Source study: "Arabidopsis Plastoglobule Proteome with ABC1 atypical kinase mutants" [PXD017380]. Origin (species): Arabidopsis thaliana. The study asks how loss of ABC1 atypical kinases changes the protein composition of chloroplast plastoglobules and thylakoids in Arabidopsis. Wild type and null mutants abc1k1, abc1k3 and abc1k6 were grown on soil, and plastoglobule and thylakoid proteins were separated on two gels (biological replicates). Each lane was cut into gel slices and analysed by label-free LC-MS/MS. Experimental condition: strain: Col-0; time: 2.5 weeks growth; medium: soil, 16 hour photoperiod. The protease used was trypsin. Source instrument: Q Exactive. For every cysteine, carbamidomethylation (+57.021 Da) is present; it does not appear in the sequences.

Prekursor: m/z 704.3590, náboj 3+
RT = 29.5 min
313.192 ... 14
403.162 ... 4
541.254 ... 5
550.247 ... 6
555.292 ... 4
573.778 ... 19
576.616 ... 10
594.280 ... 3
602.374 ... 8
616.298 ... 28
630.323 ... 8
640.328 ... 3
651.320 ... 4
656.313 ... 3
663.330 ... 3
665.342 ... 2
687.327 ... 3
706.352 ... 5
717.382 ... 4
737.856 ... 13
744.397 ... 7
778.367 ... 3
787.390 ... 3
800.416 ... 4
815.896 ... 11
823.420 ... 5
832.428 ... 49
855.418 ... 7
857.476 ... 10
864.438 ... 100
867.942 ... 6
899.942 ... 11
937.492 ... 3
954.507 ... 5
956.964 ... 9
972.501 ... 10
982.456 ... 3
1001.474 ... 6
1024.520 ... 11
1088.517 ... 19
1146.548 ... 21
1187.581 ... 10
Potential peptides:
1) VVNAPGVTADVSH(+15.99)MDTGAVVR: 0.65
2) VVNAPGVTADVSHM(+15.99)DTGAVVR: 0.35
Localization is not certain.
Observed mass: 2110.055 Da
Peaks accounted for, assuming the first:
313.192 b3
687.327 y13++
717.382 y7
737.856 y14++
778.367 y15-H2O++
787.390 y15++
815.896 y16++
855.418 y17-H2O++
864.438 y17++
899.942 y18++
956.964 y19++
1001.474 y9
1088.517 y10
1187.581 y11